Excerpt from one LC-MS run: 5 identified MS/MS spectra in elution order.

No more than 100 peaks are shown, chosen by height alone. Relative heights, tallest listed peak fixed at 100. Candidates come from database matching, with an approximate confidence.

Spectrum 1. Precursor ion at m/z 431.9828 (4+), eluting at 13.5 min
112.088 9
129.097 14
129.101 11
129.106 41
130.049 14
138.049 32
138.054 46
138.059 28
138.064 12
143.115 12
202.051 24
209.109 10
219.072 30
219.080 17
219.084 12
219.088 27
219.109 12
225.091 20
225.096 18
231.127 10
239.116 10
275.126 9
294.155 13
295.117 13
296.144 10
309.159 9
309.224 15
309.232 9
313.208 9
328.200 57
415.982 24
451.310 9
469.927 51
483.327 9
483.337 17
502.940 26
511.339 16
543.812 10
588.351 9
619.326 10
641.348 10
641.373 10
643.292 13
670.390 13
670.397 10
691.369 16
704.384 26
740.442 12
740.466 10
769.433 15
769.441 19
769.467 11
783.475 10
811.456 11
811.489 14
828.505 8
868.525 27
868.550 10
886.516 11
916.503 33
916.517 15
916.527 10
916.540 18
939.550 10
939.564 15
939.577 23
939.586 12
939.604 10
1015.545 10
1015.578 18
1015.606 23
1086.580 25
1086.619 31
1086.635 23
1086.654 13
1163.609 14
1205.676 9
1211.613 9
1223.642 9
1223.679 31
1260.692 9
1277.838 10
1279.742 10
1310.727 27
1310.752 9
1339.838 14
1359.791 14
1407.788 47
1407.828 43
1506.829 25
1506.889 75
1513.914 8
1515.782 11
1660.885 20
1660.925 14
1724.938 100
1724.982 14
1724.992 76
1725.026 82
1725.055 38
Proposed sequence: AM(+15.99)VPSHAVVARTVGGKE (highly likely, 90%)
Monoisotopic mass: 1723.9039 Da
Protein: Serotransferrin (TF, Q29443)
Annotation: {"916.52": "y9", "1015.58": "y10", "1086.62": "y11", "543.81": "y11 2+", "1223.68": "y12", "1310.73": "y13", "704.38": "y14 2+", "469.93": "y14 3+", "1506.83": "y15", "502.94": "y15 3+", "219.08": "b2", "130.05": "y1-H2O", "1205.68": "y12-H2O", "415.98": "prec-CH4SO 4+"}

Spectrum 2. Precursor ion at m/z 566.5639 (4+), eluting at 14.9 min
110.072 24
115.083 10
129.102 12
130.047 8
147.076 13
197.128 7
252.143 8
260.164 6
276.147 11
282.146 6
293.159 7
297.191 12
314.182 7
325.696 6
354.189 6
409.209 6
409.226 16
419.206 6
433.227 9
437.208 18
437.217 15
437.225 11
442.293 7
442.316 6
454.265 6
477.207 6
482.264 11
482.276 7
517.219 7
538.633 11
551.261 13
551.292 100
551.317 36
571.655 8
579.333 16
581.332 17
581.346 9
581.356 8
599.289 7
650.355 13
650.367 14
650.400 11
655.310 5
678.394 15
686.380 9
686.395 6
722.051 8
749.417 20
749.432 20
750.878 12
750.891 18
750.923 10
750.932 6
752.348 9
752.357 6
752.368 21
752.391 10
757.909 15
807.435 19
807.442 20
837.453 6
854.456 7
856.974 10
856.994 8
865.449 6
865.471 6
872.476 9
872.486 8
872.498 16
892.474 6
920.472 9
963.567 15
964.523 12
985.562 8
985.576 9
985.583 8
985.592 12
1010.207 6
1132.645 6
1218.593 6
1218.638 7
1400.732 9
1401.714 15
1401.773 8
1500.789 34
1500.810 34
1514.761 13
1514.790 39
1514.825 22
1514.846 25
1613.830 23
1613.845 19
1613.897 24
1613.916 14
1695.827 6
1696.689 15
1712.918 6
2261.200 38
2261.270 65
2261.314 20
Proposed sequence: VPAKGGAPAPSRGPQELVPTTHP-(-0.98) (highly likely, 90%)
Monoisotopic mass: 2262.2233 Da
Protein: Disintegrin and metalloproteinase domain-containing protein 8 (ADAM8, P78325)
Annotation: {"252.14": "y2", "551.29": "y5", "276.15": "y5 2+", "650.37": "y6", "892.47": "y8", "1514.79": "y14", "757.91": "y14 2+", "722.05": "y22 3+", "197.13": "b2", "581.35": "b7", "678.39": "b8", "749.43": "b9", "686.38": "b15 2+", "1500.79": "b16", "750.89": "b16 2+", "1613.90": "b17", "807.44": "b17 2+", "538.63": "b17 3+", "1712.92": "b18", "856.97": "b18 2+", "571.66": "b18 3+", "1400.73": "y13-NH3", "650.40": "a8", "297.19": "internal-PAK", "314.18": "internal-AKGG", "437.22": "internal-PTTH", "110.07": "H immonium"}

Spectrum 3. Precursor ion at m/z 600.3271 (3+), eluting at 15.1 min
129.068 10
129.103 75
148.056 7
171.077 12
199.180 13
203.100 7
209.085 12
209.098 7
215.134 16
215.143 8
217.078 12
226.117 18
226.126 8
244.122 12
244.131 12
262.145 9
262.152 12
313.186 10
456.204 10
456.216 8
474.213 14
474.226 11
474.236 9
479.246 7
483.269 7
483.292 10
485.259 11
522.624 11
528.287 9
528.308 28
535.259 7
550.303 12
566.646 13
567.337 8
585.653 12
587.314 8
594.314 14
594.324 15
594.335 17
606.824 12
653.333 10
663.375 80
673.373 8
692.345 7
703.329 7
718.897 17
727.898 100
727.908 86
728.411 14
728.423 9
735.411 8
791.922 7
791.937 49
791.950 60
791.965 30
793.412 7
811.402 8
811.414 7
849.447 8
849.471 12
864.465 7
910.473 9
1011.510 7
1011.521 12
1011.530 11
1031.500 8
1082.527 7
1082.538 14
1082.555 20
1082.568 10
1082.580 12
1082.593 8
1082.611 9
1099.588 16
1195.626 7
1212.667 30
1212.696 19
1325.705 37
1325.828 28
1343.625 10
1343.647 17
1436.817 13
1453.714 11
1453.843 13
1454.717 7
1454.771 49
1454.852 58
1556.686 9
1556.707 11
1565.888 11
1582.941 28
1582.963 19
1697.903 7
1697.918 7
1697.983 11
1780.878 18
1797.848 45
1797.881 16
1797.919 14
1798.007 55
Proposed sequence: TDKELIATVRRPAEAE (highly likely, 90%)
Monoisotopic mass: 1797.9585 Da
Protein: Flotillin-2 (FLOT2, Q14254)
Annotation: {"1099.59": "y10", "550.30": "y10 2+", "1212.67": "y11", "663.38": "y12 2+", "1454.77": "y13", "727.90": "y13 2+", "791.95": "y14 2+", "1697.92": "y15", "849.47": "y15 2+", "566.65": "y15 3+", "217.08": "b2", "474.21": "b4", "587.31": "b5", "811.40": "y7-NH3", "910.47": "y8-NH3", "1011.52": "y9-NH3", "1082.56": "y10-NH3", "1195.63": "y11-NH3", "718.90": "y13-H2O 2+", "1565.89": "y14-NH3", "456.20": "b4-H2O", "594.32": "prec-H2O 3+"}

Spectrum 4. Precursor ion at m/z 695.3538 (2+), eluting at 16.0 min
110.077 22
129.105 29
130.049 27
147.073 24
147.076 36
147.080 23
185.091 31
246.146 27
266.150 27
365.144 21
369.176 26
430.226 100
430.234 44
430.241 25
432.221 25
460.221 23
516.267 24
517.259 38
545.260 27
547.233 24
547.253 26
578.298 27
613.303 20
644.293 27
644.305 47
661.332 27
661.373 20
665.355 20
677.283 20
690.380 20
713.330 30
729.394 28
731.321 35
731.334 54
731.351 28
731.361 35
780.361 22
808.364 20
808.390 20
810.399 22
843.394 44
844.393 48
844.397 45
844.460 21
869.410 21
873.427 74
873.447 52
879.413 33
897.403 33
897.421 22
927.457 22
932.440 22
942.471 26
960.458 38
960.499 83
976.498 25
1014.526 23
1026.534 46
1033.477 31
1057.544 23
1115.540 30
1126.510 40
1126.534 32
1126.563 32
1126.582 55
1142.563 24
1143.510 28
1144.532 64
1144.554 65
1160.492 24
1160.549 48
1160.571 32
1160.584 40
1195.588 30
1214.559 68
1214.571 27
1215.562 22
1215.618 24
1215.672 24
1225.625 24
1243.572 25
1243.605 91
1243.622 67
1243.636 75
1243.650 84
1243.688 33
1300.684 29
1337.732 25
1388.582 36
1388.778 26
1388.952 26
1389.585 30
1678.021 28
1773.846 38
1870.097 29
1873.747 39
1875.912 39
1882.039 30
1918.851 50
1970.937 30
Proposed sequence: TKPSPASGFSPSVQ (almost certain, 99%)
Monoisotopic mass: 1388.6936 Da
Protein: Nicastrin (NCSTN, Q92542)
Annotation: {"147.08": "y1", "246.15": "y2", "430.23": "y4", "517.26": "y5", "808.39": "y8", "879.41": "y9", "1160.55": "y12", "873.45": "b9", "960.46": "b10", "1057.54": "b11", "1144.55": "b12", "1243.64": "b13", "130.05": "y1-NH3", "1142.56": "y12-H2O", "1143.51": "y12-NH3", "942.47": "b10-H2O", "1126.56": "b12-H2O", "1225.63": "b13-H2O", "613.30": "b13-H2O 2+", "460.22": "internal-PASGF", "547.25": "internal-PASGFS"}

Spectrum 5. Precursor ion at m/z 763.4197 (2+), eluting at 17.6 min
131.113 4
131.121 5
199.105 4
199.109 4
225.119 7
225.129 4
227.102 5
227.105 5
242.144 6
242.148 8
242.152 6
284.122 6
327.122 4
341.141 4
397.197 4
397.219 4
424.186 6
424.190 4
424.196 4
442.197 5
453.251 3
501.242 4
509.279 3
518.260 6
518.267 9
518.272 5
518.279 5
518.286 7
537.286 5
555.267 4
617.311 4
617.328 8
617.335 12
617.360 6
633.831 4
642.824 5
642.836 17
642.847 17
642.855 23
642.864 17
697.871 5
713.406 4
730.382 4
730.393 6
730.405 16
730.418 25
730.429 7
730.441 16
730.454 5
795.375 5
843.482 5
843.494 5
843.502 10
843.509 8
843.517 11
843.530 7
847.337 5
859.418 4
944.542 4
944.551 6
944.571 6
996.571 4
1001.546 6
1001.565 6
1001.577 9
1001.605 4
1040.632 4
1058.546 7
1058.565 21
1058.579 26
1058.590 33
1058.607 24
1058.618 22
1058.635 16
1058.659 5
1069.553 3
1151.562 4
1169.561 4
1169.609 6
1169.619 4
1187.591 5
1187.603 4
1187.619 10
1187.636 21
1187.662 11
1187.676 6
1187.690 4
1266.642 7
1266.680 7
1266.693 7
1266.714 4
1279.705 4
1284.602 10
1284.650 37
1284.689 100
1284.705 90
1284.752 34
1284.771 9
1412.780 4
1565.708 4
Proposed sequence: IQPEGGTIIVTQNR (almost certain, 99%)
Monoisotopic mass: 1524.8260 Da
Protein: SLAM family member 7 (SLAMF7, Q9NQ25)
Annotation: {"518.27": "y4", "617.34": "y5", "730.42": "y6", "843.50": "y7", "944.55": "y8", "1001.58": "y9", "1058.59": "y10", "1187.64": "y11", "1284.69": "y12", "642.85": "y12 2+", "242.15": "b2", "501.24": "y4-NH3", "1169.62": "y11-H2O", "1266.68": "y12-H2O", "697.87": "y13-H2O 2+", "284.12": "internal-PEG"}

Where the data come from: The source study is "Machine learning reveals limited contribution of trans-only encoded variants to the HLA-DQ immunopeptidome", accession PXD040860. Species: Homo sapiens. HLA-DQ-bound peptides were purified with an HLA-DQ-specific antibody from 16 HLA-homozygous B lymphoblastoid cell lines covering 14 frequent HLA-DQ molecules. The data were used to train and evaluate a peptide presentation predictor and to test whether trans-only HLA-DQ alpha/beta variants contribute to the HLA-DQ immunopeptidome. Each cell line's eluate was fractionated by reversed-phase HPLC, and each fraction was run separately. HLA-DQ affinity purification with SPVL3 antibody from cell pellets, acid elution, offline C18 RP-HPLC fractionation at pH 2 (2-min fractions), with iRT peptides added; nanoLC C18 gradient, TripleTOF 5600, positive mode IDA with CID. Experimental condition: run type: fraction series; strain: IHW09043; material: HLA-homozygous B lymphoblastoid cells; medium: RPMI with 15% fetal bovine serum and sodium pyruvate; extract: HLA-DQ-bound peptides (SPVL3 antibody affinity eluate); fraction: RP-HPLC fraction 18. No enzymatic digestion preceded the measurement of these peptides. Instrument for these spectra: TripleTOF 5600.